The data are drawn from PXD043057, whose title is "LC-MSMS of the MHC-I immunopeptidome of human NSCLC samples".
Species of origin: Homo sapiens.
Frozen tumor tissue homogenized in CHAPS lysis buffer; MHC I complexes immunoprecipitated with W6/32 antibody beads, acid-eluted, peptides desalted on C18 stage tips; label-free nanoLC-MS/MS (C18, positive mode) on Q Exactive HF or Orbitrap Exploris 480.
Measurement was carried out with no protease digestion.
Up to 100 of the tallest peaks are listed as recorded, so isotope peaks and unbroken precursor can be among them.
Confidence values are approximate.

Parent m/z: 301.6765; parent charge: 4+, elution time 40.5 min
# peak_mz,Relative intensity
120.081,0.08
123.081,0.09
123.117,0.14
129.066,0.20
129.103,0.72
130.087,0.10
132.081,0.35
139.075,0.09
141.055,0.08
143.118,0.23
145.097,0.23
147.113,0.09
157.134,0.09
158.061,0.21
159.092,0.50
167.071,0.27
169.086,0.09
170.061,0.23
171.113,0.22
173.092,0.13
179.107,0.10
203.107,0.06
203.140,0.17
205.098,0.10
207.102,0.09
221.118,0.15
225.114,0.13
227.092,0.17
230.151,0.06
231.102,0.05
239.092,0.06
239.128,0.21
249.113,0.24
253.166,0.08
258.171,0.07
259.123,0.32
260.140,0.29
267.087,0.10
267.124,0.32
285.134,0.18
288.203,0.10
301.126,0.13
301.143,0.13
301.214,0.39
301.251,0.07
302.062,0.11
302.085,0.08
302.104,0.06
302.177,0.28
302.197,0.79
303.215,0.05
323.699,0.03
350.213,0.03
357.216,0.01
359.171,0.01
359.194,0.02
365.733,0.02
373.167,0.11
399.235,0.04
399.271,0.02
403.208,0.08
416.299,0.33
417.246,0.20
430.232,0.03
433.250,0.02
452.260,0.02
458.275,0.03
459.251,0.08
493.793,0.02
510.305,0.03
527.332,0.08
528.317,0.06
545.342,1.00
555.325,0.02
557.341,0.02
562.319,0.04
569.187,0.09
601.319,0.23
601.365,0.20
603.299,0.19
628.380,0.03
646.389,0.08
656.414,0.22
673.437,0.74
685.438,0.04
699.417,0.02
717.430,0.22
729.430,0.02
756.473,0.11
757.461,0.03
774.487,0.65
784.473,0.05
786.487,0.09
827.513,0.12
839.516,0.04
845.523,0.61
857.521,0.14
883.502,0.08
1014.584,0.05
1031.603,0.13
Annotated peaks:
- y4, 545.342
- y5, 673.437
- y1-H2O, 129.103
- y6, 774.487
- y7, 845.523
- imm(W), 159.092
- y3, 416.299
- a2, 145.097
- y5-NH3, 656.414
- b2, 173.092
- y8, 1031.603
- y7-H2O, 827.513
- y6-H2O, 756.473
- y1-NH3, 130.087
- y1, 147.113
- y4-H2O, 527.332
- y4-NH3, 528.317
- y8-NH3, 1014.584
- internal ELR, 399.235
- y6-NH3, 757.461
- internal ATKE, 430.232
- y3-NH3, 399.271
- internal TKE, 359.194
- b3, 359.171
Match: ATWATKELRK
Estimated confidence: confident, 99%
Calculated mass: 1202.6772 Da | Mass error: -0.2 ppm | Share of listed intensity explained: 38% | Cleavages seen: 7 of 9 | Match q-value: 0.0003 | From protein: Importin subunit beta-1 (KPNB1, Q14974) | Residues: 862-871 | Protein's organism: Homo sapiens | Order taken from the database: A1-T2, L8-R9